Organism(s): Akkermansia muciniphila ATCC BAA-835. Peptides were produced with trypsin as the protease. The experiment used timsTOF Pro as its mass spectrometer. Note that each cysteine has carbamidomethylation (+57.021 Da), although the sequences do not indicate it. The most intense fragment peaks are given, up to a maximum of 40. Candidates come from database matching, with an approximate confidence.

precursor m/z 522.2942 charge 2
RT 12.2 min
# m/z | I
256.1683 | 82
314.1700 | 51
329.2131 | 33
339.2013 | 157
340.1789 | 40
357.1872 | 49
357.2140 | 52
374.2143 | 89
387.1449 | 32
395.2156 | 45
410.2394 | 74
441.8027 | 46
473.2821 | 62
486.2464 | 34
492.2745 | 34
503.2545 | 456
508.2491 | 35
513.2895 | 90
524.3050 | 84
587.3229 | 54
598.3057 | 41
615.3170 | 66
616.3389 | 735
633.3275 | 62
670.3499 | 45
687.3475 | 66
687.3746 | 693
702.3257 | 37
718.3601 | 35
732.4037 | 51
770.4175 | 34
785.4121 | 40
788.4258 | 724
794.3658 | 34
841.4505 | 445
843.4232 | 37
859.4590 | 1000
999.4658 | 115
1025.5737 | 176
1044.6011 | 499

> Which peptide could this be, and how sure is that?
{"AIATAIEQAR": "99%"}

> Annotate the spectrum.
  256.1683 b3
  314.1700 int. AIE
  339.2013 b4-H2O
  357.1872 y3-NH3
  357.2140 b4
  374.2143 y3
  410.2394 b5-H2O
  503.2545 y4
  513.2895 parent-H2O^2+
  616.3389 y5
  670.3499 y6-NH3
  687.3746 y6
  770.4175 y7-H2O
  788.4258 y7
  841.4505 y8-H2O
  859.4590 y8

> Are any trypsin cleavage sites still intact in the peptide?
There are none.

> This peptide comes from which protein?
UDP-N-acetylmuramoyl-L-alanyl-D-glutamate--2,6-diaminopimelate ligase (murE, B2UPL3), residues 446 to 455.

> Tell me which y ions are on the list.
y3, y4, y5, y6, y7 and y8.

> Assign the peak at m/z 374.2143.
m/z 374.2143 is assigned as y3, that is, the last 3 residues (QAR), charge 1+.